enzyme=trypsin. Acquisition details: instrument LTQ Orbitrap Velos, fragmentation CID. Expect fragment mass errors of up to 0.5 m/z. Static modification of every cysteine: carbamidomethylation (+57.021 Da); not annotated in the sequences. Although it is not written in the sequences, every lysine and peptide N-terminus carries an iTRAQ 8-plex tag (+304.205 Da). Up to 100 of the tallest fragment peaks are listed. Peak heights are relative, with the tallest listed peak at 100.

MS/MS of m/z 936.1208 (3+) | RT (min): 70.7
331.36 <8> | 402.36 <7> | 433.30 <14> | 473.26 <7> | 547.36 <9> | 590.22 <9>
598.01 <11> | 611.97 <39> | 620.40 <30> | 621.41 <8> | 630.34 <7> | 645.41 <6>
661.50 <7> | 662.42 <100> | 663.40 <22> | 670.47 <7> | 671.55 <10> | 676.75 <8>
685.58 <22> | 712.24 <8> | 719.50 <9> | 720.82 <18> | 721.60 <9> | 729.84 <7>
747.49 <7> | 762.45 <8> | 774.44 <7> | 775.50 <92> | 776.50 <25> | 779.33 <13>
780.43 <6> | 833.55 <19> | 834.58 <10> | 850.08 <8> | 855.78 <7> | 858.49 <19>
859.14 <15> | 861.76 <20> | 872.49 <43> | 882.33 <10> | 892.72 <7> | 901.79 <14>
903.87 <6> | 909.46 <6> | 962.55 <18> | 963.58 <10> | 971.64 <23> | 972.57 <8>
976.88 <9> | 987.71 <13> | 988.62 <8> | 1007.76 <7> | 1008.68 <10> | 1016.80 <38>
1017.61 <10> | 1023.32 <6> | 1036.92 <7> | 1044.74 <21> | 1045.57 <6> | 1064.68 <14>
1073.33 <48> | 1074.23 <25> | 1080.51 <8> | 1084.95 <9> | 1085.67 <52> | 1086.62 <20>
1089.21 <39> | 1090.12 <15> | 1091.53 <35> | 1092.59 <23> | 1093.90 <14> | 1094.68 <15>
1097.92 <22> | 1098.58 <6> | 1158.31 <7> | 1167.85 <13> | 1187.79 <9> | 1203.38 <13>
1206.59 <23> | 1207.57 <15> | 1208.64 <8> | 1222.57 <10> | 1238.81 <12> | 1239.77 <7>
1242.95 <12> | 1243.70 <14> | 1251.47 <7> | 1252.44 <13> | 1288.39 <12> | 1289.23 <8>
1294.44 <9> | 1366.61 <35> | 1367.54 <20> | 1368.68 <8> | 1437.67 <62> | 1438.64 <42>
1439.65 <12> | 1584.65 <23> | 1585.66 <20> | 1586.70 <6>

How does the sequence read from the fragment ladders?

Precursor (3+) at m/z 936.1208: neutral mass 2805.341 Da.

For the y series, read from the C-terminus and start from water plus a proton (19.018):
y(n) 331.36: +312.34 = tentatively R + R
y(n) 402.36: +71.00 = A
y(n) 473.26: +70.90 = A
y(n) 620.40: +147.14 = F
y(n) 833.55: +213.15 = possibly G + R, or N + V
y(n) 962.55: +129.00 = E
y(n) 1091.53: +128.98 = E
y(n) 1206.59: +115.06 = D
y(n) 1366.61: +160.02 = C(+57.02)
y(n) 1437.67: +71.06 = A
y(n) 1584.65: +146.98 = F
Remainder from the last y ion to MH+: 1221.70 = a gap (residues unknown)

b series, N-terminal end first, starting from the mass of a proton (1.007):
b1 433.30: +432.29 = Q with the terminal +304.21
b2 547.36: +114.06 = N
b3 662.42: +115.06 = D
b4 775.50: +113.08 = L/I
b5 872.49: +96.99 = P
b6 971.64: +99.15 = V
b7 1085.67: +114.03 = N
b8 1222.57: +136.90 = H

Sequence with mass gaps: QNDLPVNHFACDEE<213.15>FAA<312.34>. Leu and Ile weigh the same, so both are written L.

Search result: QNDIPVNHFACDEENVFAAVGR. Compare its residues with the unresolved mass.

Gap 213.15 -> NV (213.111)
Gap 312.34 -> VGR (312.191)
Whole peptide: calculated 2805.345 Da, measured 2805.341.

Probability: 0.99
Peaks accounted for:
y3: 331.36
y4: 402.36
b1: 433.30
y5: 473.26
b2: 547.36
b8^2: 611.97
y6: 620.40
y6+i: 621.41
b3-NH3: 645.41
b3: 662.42
b3+i: 663.40
b9^2: 685.58
y7 or y13^2: 719.50
b10^2: 720.82
a4: 747.49
b4: 775.50
b4+i: 776.50
y8: 833.55
y8+i: 834.58
b12^2: 858.49
y15^2: 861.76
b5: 872.49
y16-H2O^2: 909.46
y9: 962.55
y9+i: 963.58
b6: 971.64
b6+i: 972.57
b14^2: 987.71
y18^2: 1016.80
b15^2: 1044.74
y19^2: 1073.33
b7: 1085.67
b7+i: 1086.62
y10: 1091.53
y10+i: 1092.59
b16^2: 1093.90
b17^2: 1167.85
y21^2: 1187.79
b18^2: 1203.38
y11: 1206.59
y11+i: 1207.57
b8: 1222.57
b19^2: 1238.81
b20^2: 1288.39
y12: 1366.61
y12+i: 1367.54
y13: 1437.67
y13+i: 1438.64
y14: 1584.65
y14+i: 1585.66